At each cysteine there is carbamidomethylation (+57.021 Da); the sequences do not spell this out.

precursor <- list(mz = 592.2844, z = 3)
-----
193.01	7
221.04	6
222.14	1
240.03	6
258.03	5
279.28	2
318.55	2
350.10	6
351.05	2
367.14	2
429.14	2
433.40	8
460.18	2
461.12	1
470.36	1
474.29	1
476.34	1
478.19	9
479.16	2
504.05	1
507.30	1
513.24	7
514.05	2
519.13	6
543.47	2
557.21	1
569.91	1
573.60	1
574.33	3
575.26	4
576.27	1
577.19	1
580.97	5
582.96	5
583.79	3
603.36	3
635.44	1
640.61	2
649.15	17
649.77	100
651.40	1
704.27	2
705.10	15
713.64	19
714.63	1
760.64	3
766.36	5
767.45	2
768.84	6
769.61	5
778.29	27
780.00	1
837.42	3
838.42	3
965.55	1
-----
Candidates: {"GYEQPN[Deamidated]GYTEPILHR": 0.90}
Modifications: deamidation on N6 | Backbone bonds with an ion: 4 of 14 | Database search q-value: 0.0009 | Neutral mass: 1773.831 Da
Marked peaks:
-----
193.01	7 (a2)
221.04	6 (b2)
222.14	1 (?)
240.03	6 (?)
258.03	5 (?)
279.28	2 (?)
318.55	2 (?)
350.10	6 (b3)
351.05	2 (b3 isotope)
367.14	2 (?)
429.14	2 (?)
433.40	8 (?)
460.18	2 (?)
461.12	1 (?)
470.36	1 (?)
474.29	1 (?)
476.34	1 (?)
478.19	9 (b4)
479.16	2 (b4 isotope)
504.05	1 (?)
507.30	1 (?)
513.24	7 (?)
514.05	2 (?)
519.13	6 (y13³⁺)
543.47	2 (?)
557.21	1 (?)
569.91	1 (?)
573.60	1 (?)
574.33	3 (?)
575.26	4 (b5)
576.27	1 (b5 isotope)
577.19	1 (?)
580.97	5 (?)
582.96	5 (?)
583.79	3 (?)
603.36	3 (?)
635.44	1 (?)
640.61	2 (?)
649.15	17 (?)
649.77	100 (y11²⁺)
651.40	1 (?)
704.27	2 (?)
705.10	15 (?)
713.64	19 (y12²⁺)
714.63	1 (?)
760.64	3 (?)
766.36	5 (?)
767.45	2 (?)
768.84	6 (y13-H2O²⁺)
769.61	5 (?)
778.29	27 (y13²⁺)
780.00	1 (?)
837.42	3 (?)
838.42	3 (?)
965.55	1 (?)
-----

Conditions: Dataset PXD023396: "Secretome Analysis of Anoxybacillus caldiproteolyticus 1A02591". The sample was sourced from Thermaerobacillus caldiproteolyticus. Secreted proteases of a thermophilic deep-sea hydrothermal vent bacterium were surveyed to understand its role in organic nitrogen degradation. The strain was grown in casein medium and the culture supernatant proteome was analysed in a single run. Sample details: strain: 1A02591; material: culture supernatant (secretome); medium: casein medium (0.3% casein, 0.2% yeast extract, artificial seawater, pH 7.5); time: 12 h growth at 55°C; extract: TCA/acetone precipitated proteins, trypsin digest; genome: JAEILW000000000. Protease used: trypsin. Instrument used: LTQ Orbitrap Elite. Fragmentation used: CID. MS2 resolution: low (0.5 m/z tolerance).